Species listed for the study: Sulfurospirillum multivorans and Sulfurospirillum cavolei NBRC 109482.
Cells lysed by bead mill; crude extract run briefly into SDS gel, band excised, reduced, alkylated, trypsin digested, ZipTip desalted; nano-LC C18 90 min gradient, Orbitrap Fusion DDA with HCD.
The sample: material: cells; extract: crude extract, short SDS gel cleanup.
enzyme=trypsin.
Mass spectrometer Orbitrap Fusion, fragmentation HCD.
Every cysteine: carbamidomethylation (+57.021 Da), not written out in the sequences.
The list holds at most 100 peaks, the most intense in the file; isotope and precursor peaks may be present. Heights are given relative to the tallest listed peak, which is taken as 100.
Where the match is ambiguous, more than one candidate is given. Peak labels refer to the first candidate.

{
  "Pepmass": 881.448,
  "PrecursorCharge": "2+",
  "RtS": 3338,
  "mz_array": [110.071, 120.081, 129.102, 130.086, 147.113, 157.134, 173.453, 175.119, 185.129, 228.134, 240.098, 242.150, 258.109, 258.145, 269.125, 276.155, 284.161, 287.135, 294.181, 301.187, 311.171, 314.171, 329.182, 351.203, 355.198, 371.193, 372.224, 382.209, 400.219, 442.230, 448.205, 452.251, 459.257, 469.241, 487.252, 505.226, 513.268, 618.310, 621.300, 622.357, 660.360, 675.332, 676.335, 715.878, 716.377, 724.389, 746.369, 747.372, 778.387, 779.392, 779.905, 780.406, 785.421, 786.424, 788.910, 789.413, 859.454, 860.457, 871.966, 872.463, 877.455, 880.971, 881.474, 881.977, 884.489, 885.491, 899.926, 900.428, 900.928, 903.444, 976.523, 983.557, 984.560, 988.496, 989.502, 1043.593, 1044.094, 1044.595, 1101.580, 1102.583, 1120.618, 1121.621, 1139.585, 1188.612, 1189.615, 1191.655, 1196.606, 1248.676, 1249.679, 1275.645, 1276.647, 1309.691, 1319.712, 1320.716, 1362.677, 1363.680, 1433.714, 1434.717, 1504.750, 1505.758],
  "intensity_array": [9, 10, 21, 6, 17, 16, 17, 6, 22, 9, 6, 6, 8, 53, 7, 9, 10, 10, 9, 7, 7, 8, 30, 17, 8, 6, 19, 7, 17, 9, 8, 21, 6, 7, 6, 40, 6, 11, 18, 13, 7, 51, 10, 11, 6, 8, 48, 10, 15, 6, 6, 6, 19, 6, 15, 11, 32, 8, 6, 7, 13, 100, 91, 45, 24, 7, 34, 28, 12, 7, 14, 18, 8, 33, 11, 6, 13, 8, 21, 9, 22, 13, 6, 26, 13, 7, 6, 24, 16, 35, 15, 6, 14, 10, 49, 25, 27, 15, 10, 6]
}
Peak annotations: y1 at 147.11; y2 at 276.16; y4 at 448.21; y5 at 505.23; y6 at 618.31; y7 at 675.33; y8 at 746.37; y9 at 859.45; y10 at 988.50; y11 at 1101.58; y12 at 1188.61; y13 at 1275.65; y14 at 1362.68; y15 at 1433.71; y16 at 1504.75; b3 at 258.15; b4 at 329.18; b5 at 400.22; b6 at 487.25; b10 at 903.44; y1-H2O at 129.10; y1-NH3 at 130.09; b4-H2O at 311.17; b5-H2O at 382.21; b6-H2O at 469.24; a4 at 301.19; a5 at 372.22; a6 at 459.26; internal IA-CO at 157.13; internal IA at 185.13; internal GLG at 228.13; internal GIA at 242.15; internal EIA at 314.17; internal EIAG at 371.19; y7 isotope at 676.34; y8 isotope at 747.37; y9 isotope at 860.46; y10 isotope at 989.50; y11 isotope at 1102.58; y12 isotope at 1189.62; y13 isotope at 1276.65; y14 isotope at 1363.68; y15 isotope at 1434.72; y16 isotope at 1505.76
Match: SGIAASSSLEIAGLGGDEK
Posterior probability: 99%
Chemical formula: C73H124N20O30
Matched intensity: 48%
Cleavages seen: 15 of 18
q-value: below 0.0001
Species: Sulfurospirillum multivorans
Stretches of unproven order: S1-I3, G16-D17